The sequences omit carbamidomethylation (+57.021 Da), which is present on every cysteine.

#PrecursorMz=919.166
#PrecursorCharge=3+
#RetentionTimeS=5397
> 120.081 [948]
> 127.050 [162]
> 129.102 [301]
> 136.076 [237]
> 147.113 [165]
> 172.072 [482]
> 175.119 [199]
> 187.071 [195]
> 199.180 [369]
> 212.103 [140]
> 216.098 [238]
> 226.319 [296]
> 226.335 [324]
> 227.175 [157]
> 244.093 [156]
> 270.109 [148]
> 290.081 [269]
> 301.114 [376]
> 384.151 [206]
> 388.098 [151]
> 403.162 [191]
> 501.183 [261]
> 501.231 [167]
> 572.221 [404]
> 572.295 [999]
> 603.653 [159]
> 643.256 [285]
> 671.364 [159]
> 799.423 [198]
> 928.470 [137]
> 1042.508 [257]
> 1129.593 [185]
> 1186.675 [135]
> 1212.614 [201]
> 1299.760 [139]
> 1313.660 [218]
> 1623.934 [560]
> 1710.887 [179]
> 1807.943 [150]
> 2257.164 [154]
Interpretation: IISTLANKNDEIQNFIDTLNHTLK 60%; alternatively DELKAELVQLEEEITTLRQVLSAK 10%
Interpreted peaks, taking the likeliest candidate:
- 120.08: imm(F)
- 129.10: y1-H2O
- 147.11: y1
- 199.18: a2
- 227.18: b2
- 1129.59: b20 2+
- 1212.61: y21-H2O 2+
Looks chimeric with: GNEFFCEVDEDYIQDKFNLTGLNEQVPHYR [z=4] - b2 172.07, y1 175.12, b3 301.11, y4 572.30, y5 671.36, y6 799.42, y7 928.47, y8 1042.51, y11 1313.66

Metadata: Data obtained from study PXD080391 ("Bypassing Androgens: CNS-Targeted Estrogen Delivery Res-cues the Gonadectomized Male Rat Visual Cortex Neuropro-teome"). Species sampled: Rattus norvegicus. Sample details: strain: Brown Norway; material: visual cortex; treatment: orchiectomy. enzyme=trypsin. Mass spectrometer: Orbitrap Exploris 480.